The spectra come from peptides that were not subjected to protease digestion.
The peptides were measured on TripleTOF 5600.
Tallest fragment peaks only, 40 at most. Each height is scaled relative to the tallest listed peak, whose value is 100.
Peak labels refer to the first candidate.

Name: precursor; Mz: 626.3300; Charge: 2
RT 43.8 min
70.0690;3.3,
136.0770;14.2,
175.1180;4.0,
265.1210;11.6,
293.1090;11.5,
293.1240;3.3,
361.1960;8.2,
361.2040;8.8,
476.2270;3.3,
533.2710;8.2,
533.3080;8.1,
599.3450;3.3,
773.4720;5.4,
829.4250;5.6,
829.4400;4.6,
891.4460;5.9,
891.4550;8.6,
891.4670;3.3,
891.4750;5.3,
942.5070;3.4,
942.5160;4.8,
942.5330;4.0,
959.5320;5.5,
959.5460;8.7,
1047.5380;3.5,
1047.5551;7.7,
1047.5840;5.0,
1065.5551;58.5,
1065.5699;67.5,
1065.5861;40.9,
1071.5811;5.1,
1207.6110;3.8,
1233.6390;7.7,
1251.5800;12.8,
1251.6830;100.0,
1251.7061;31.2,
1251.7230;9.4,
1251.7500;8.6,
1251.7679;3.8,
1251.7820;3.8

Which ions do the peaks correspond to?
361.1960 y2, 476.2270 y3, 959.5460 y7, 293.1090 b2, 891.4550 b7, 1047.5551 b8, 829.4250 y6-NH3, 942.5160 y7-NH3, 265.1210 a2, 136.0770 imm. Y

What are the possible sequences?
YELTRIDRW
Estimated confidence: fairly confident, 95%
Other candidates: none